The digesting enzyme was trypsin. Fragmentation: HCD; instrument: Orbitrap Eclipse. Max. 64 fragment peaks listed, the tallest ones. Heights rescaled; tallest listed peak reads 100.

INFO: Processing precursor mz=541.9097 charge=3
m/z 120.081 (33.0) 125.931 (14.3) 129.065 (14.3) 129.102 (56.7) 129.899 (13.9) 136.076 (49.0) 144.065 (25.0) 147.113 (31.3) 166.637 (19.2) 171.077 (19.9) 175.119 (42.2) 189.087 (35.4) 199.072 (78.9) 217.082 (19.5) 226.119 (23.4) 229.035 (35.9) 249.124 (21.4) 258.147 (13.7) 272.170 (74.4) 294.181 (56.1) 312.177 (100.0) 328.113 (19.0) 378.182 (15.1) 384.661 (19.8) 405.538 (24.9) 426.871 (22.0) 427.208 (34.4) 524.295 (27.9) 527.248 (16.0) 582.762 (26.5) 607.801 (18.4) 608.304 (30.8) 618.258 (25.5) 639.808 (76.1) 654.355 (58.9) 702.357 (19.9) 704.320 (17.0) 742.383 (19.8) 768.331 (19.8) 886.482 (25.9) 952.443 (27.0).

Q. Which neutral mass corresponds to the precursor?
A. Neutral mass: 1622.707 Da; formula: (m/z − 1.00728) × 3.

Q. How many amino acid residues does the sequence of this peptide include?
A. 14 residues in total.

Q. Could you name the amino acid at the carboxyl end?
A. It is arginine (R).

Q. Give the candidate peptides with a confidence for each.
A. DTEPQTALHGM[Oxidation]DHR
Certainty: near certain
Competing matches: n/a

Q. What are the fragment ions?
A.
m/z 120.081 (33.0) [?] 125.931 (14.3) [?] 129.065 (14.3) [?] 129.102 (56.7) [?] 129.899 (13.9) [?] 136.076 (49.0) [?] 144.065 (25.0) [?] 147.113 (31.3) [?] 166.637 (19.2) [?] 171.077 (19.9) [?] 175.119 (42.2) [y1] 189.087 (35.4) [a2] 199.072 (78.9) [b2-18] 217.082 (19.5) [b2] 226.119 (23.4) [internal-PQ] 229.035 (35.9) [?] 249.124 (21.4) [?] 258.147 (13.7) [?] 272.170 (74.4) [?] 294.181 (56.1) [?] 312.177 (100.0) [y2] 328.113 (19.0) [b3-18] 378.182 (15.1) [?] 384.661 (19.8) [y6^2] 405.538 (24.9) [?] 426.871 (22.0) [y11^3] 427.208 (34.4) [y3] 524.295 (27.9) [?] 527.248 (16.0) [y9^2] 582.762 (26.5) [y10-17^2] 607.801 (18.4) [y11-64^2] 608.304 (30.8) [?] 618.258 (25.5) [?] 639.808 (76.1) [y11^2] 654.355 (58.9) [?] 702.357 (19.9) [?] 704.320 (17.0) [y12^2] 742.383 (19.8) [?] 768.331 (19.8) [y6] 886.482 (25.9) [?] 952.443 (27.0) [y8].